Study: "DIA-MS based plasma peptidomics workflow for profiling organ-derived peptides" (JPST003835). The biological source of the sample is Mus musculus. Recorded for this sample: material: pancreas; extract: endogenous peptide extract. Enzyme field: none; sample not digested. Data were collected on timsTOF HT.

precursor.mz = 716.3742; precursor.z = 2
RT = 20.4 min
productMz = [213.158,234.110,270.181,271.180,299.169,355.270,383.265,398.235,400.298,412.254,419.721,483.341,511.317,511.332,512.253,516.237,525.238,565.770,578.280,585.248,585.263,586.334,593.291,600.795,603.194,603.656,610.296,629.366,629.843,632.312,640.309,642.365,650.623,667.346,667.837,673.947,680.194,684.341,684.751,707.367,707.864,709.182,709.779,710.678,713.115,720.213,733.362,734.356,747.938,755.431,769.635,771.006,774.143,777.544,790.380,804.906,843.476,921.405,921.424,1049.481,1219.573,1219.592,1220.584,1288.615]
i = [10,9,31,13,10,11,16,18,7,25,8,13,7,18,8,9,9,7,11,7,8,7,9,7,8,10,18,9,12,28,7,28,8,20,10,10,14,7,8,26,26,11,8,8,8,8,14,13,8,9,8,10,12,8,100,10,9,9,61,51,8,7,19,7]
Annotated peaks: 234.110 (y2 +SQ), 632.312 (y6), 733.362 (y7 +T), 790.380 (y8 +G), 921.424 (y9 +M), 1049.481 (y10 +Q), 525.238 (y10²⁺), 1219.592 (y12 +GL), 610.296 (y12²⁺), 213.158 (b2 +VI), 270.181 (b3 +G), 383.265 (b4 +L), 511.317 (b5 +Q), 642.365 (b6 +M), 516.237 (y10-H2O²⁺), 355.270 (a4), 707.367 (precursor-H2O²⁺), 707.864 (precursor-NH3²⁺), 299.169 (GLQ internal), 412.254 (IGLQ internal)
Putative peptide: VIGLQMGTNRGASQ
Estimated confidence: very strong, 99%
Calculated mass: 1430.7300 Da
Precursor mass error: +2.7 ppm
Intensity explained: 53%
Backbone bonds with an ion: 8 of 13
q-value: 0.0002
From protein: Transgelin-2 (Tagln2, Q9WVA4)
Protein positions: 173-186
Measured neutral mass: 1430.734 Da